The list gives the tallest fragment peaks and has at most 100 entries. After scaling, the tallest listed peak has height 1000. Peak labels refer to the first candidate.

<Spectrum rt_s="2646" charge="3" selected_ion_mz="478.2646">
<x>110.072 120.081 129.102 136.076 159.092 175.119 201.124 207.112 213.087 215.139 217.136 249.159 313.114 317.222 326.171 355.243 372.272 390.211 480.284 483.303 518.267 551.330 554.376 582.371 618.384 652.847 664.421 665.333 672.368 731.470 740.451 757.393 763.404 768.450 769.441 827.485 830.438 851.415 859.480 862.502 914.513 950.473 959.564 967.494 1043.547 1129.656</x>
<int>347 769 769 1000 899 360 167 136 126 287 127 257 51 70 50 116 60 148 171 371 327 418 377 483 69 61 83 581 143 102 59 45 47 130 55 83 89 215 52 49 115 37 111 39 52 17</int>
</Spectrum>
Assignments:
b2-NH3 2+: 120.08
W immonium: 159.09
y1: 175.12
b3: 355.24
y3: 390.21
b4: 483.30
y4: 518.27
a5: 554.38
b5: 582.37
y5: 665.33
a6: 740.45
b6: 768.45
y6: 851.42
y7: 950.47
Peptide call: RVVQVWFQNTR
Confidence: 99%
Competing matches: none
Mods: none | Order taken from the database: R1-V3, N9-T10

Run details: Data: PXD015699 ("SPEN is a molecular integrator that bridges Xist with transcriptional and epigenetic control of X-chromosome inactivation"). The origin of the sample is Mus musculus. Sample conditions: material: nuclear extract; extract: GFP-trap immunoprecipitate. Protease for the digest: trypsin. Peptides were fragmented with HCD and the spectra were recorded on Q Exactive HF-X.